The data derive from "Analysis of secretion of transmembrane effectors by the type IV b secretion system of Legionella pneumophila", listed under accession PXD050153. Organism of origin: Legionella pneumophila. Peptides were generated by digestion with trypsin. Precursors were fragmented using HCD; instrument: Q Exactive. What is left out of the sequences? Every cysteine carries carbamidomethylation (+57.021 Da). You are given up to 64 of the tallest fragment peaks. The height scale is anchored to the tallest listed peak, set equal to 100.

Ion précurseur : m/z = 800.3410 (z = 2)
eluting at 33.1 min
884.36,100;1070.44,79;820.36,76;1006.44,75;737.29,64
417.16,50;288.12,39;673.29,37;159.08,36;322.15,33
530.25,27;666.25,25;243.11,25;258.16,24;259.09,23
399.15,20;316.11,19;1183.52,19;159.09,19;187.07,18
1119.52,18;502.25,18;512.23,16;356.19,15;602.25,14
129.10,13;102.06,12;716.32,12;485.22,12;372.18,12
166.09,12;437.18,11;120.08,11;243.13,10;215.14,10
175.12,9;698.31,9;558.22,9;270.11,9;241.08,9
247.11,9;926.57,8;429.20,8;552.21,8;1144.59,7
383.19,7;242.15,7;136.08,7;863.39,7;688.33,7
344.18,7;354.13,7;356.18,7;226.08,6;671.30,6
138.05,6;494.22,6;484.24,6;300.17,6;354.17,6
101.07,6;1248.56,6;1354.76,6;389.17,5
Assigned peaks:
  175.12 y(1) +R
  322.15 y(2) +M[Oxidation]
  437.18 y(3) +D
  552.21 y(4) +D
  666.25 y(5) +N
  737.29 y(6) +A
  884.36 y(7) +F
  1070.44 y(8) +W
  1183.52 y(9) +L
  159.08 b(2) +TG
  288.12 b(3) +E
  417.16 b(4) +E
  530.25 b(5) +L
  716.32 b(6) +W
  863.39 b(7) +F
  258.16 y(2)-CH4SO
  602.25 y(5)-CH4SO
  673.29 y(6)-CH4SO
  820.36 y(7)-CH4SO
  1006.44 y(8)-CH4SO
  1119.52 y(9)-CH4SO
  1248.56 y(10)-CH4SO
  270.11 b(3)-H2O
  399.15 b(4)-H2O
  512.23 b(5)-H2O
  698.31 b(6)-H2O
  389.17 a(4)
  502.25 a(5)
  688.33 a(6)
  187.07 int GE
  215.14 int EL-CO
  241.08 int EE-H2O
  243.13 int EL
  259.09 int EE
  300.17 int LW
  316.11 int GEE
  354.17 int EEL-H2O
  372.18 int EEL
  429.20 int GEEL
  102.06 immonium E
  120.08 immonium F
  159.09 immonium W
Rank 1: TGEELWFANDDM[Oxidation]R
Match confidence: very strong
Lower-ranked matches: none found
PTMs: oxidation on M12; Error: +0.2 ppm; Bond coverage: 11 of 12; Source protein: Type 4 coupling protein DotL (dotL, Q5ZYC6); Position in protein: 114-126